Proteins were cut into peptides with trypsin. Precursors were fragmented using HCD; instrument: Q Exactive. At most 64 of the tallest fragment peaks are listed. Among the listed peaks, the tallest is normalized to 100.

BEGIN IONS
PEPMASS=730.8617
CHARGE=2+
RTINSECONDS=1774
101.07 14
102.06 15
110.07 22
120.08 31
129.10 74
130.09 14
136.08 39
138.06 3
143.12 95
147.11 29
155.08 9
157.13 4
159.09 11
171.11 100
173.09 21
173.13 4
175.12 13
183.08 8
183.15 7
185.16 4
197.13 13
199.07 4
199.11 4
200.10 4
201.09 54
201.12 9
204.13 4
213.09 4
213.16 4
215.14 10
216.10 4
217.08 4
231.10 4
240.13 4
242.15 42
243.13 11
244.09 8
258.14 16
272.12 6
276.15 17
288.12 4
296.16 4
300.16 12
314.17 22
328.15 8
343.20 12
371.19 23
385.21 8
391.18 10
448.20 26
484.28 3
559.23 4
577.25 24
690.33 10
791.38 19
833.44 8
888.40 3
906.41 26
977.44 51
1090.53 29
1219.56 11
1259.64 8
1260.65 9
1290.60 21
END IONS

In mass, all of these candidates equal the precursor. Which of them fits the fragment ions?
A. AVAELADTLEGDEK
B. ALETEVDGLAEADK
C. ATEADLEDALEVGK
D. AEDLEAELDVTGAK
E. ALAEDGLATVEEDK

A; AVAELADTLEGDEK. Matched fragment ions of the b and y series: 16 for A, 2 for B, 3 for C, 3 for D and 4 for E.

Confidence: secure, 99%
Ions assigned: 171.11 b2, 143.12 a2, 129.10 y1-H2O, 201.09 int(AE), 977.44 y9, 242.15 b3, 1090.53 y10, 147.11 y1, 906.41 y8, 448.20 y4, 577.25 y5, 371.19 b4, 314.17 int(AEL), 1290.60 y12, 173.09 int(AE-CO), 791.38 y7, 276.15 y2, 258.14 y2-H2O, 102.06 immonium E, 130.09 y1-NH3, 197.13 int(TL-H2O), 343.20 a4, 300.16 int(VAE), 1219.56 y11, 243.13 int(EL), 690.33 y6, 391.18 y3, 215.14 int(TL), 183.08 int(AE-H2O), 385.21 int(AELA), 199.07 int(DT-H2O), 217.08 int(DT), 288.12 int(ADT), 559.23 y5-H2O, 296.16 int(AEL-H2O), 888.40 y8-H2O, 484.28 b5